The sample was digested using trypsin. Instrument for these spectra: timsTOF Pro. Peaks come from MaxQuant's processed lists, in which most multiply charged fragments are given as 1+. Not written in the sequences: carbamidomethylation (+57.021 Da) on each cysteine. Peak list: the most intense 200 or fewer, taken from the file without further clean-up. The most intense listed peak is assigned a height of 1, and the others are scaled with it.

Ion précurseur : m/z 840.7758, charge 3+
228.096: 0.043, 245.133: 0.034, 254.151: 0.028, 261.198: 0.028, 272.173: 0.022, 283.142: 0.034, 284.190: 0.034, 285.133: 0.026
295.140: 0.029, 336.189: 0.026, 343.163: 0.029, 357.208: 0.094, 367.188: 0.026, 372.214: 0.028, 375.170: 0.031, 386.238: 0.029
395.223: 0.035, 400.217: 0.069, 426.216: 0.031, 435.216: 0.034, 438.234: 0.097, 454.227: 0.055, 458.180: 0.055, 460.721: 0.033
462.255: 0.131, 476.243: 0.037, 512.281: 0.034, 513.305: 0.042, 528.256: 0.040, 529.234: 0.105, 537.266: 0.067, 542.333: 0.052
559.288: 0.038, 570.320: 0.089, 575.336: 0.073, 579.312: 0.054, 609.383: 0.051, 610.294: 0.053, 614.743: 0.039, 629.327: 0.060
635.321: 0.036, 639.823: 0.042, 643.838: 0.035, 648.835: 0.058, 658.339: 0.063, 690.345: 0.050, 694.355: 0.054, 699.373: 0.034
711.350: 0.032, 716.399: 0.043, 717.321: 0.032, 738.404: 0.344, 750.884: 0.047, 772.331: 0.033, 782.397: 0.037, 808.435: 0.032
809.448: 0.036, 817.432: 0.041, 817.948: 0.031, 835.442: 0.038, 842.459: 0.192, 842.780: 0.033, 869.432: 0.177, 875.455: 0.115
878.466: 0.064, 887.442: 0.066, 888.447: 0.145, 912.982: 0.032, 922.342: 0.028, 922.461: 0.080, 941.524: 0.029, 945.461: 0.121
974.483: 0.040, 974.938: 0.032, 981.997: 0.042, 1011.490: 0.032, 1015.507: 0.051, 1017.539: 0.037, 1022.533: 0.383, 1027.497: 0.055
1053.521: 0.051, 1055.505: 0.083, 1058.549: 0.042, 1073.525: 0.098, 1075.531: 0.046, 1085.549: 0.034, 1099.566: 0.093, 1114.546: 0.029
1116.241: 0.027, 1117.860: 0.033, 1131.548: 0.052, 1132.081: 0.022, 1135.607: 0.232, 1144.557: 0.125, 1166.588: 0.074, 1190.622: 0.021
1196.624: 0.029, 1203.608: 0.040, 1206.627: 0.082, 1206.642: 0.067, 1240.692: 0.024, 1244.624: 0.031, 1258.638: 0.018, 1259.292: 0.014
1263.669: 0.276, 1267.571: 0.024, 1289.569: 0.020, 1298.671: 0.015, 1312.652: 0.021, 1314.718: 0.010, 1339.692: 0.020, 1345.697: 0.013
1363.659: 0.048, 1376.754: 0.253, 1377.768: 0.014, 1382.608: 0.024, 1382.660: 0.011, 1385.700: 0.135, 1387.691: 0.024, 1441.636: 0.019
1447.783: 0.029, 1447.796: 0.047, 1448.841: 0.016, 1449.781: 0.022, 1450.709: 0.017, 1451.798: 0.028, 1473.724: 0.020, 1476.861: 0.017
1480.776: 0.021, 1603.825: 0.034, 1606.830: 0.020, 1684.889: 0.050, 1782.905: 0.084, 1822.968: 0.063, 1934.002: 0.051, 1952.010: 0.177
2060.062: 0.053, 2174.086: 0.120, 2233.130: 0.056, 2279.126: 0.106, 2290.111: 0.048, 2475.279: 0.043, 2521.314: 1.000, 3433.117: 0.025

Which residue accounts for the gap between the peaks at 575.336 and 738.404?
The separation is 163.068, consistent with tyrosine (Y) at residue mass 163.063.

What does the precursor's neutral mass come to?
2519.306 Da [(m/z − 1.00728) × 3].

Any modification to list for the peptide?
No, there is none to report.

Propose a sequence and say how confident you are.
- KIDNVETSWALGAIFHYIDSLK [99%]

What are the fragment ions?
1022.533 y8, 738.404 y6, 1263.669 y11, 1376.754 y12, 1135.607 y9, 869.432 b8-H2O, 1385.700 b13, 462.255 y4, 1144.557 b10, 2174.086 b19, 875.455 y7, 2279.126 y20, 1073.525 b9, 438.234 y7^2+, 357.208 b3, 570.320 b5, 1782.905 b16, 1055.505 b9-H2O, 575.336 y5, 1206.642 y10, 537.266 b9^2+, 887.442 b8, 629.327 b11^2+, 648.835 b12-H2O^2+, 454.227 b4-NH3, 1131.548 y20-NH3^2+, 1447.796 y13, 817.432 y14^2+, 528.256 b9-H2O^2+, 782.397 b7-H2O, 435.216 b8-H2O^2+, 699.373 b6, 808.435 y14-H2O^2+, 1196.624 y21^2+, 285.133 internal FH, 1480.776 b14-H2O, 1377.768 y12 isotope